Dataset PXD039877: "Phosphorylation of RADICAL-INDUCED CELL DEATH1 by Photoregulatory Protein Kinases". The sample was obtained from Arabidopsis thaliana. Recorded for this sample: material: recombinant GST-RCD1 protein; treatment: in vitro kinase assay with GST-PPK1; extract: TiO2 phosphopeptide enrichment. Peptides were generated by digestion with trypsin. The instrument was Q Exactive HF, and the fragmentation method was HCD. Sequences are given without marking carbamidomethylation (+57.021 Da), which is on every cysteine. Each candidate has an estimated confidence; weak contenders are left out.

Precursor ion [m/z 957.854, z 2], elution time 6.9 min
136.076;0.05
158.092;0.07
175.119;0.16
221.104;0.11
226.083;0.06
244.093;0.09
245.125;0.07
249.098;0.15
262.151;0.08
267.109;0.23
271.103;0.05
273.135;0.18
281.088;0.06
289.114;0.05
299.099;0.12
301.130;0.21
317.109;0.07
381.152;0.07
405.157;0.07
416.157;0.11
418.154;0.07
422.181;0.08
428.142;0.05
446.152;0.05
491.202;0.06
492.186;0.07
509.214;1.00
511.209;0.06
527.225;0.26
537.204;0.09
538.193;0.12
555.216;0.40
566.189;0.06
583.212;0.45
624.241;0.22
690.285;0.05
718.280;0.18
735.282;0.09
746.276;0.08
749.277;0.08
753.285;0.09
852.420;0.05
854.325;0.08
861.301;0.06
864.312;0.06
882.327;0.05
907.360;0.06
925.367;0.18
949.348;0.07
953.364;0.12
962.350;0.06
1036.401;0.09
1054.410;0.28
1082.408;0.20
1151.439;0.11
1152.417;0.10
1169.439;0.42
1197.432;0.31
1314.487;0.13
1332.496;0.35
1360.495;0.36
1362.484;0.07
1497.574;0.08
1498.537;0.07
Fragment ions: Y immonium (136.076) | y1-NH3 (158.092) | y1 (175.119) | internal NE-H2O (226.083) | internal NE (244.093) | y2-NH3 (245.125) | internal EH-H2O (249.098) | y2 (262.151) | internal EH (267.109) | internal HY-CO (273.135) | a3 (289.114) | b3-H2O (299.099) | internal HY (301.130) | b3 (317.109) | internal NEH (381.152) | y3-NH3 (405.157) | internal HYD (416.157) | a4 (418.154) | y3 (422.181) | b4-H2O (428.142) | b4 (446.152) | y4-H2O (491.202) | y4-NH3 (492.186) | y4 (509.214) | a5 (555.216) | b5-NH3 (566.189) | b5 (583.212) | y5 (624.241) | a6 (718.280) | y12^2 (735.282) | b6 (746.276) | y6 (753.285) | y7 (854.325) | b7 (861.301) | y8-H2O (907.360) | y8 (925.367) | precursor-NH3^2 (949.348) | y9-H2O (1036.401) | y9 (1054.410) | y10-NH3 (1152.417) | y10 (1169.439) | y11-H2O (1314.487) | y11 (1332.496)
Best hit: [+27.9949]-SSNEHYDEATEDSCSR
Conf.: 75%
Lower-ranked matches: SS[+27.9949]NEHYDEATEDSCSR [5%]; S[+27.9949]SNEHYDEATEDSCSR [5%]
The peaks do not settle the modification site.